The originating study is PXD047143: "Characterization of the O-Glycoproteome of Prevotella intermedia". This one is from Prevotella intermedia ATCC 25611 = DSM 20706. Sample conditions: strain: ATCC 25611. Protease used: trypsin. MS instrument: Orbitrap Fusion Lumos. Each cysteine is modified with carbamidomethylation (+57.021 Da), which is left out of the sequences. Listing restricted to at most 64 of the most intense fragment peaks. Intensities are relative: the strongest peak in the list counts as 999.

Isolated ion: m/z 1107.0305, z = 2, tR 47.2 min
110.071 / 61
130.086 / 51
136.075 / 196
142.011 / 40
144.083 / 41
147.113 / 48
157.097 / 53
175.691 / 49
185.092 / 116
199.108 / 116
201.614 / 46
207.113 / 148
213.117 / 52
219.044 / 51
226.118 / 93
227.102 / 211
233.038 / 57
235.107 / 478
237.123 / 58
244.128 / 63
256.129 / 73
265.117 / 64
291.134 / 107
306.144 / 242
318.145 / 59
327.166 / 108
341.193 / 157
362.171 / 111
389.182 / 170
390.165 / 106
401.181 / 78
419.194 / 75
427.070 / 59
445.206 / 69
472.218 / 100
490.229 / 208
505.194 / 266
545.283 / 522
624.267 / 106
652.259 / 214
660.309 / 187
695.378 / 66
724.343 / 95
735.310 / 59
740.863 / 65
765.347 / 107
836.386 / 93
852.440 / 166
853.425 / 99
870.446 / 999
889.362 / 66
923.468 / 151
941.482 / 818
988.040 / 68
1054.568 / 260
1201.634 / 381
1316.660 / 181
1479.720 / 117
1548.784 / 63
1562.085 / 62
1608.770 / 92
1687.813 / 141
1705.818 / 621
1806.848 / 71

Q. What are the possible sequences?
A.
1) YAATTPEYDFIAPIDGFGHK, 99%

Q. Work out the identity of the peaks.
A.
- 870.446: y8
- 941.482: y9
- 1705.818: y15
- 545.283: y5
- 235.107: b2
- 1201.634: y11
- 505.194: internal-PEYD
- 1054.568: y10
- 306.144: b3
- 652.259: internal-PEYDF
- 227.102: internal-PE
- 490.229: b5-18
- 136.075: imm. Y
- 660.309: y6
- 1316.660: y12
- 389.182: b4-18
- 852.440: y8-18
- 341.193: y3
- 923.468: y9-18
- 207.113: a2
- 1687.813: y15-18
- 1479.720: y13
- 199.108: internal-TP
- 765.347: internal-PEYDFI
- 390.165: internal-PEY
- 226.118: internal-AAT-18
- 1608.770: y14
- 244.128: internal-AAT
- 110.071: imm. H
- 130.086: y1-17
- 147.113: y1

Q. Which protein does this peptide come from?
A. DUF1015 domain-containing protein (CTM62_02790, A0A2D3L5B7), residues 164 to 183 (other genes whose proteins hold it: 5).

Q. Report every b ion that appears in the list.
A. b2 and b3.

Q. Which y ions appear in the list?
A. y1, y3, y5, y6, y8, y9, y10, y11, y12, y13, y14 and y15.

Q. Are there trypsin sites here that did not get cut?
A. No.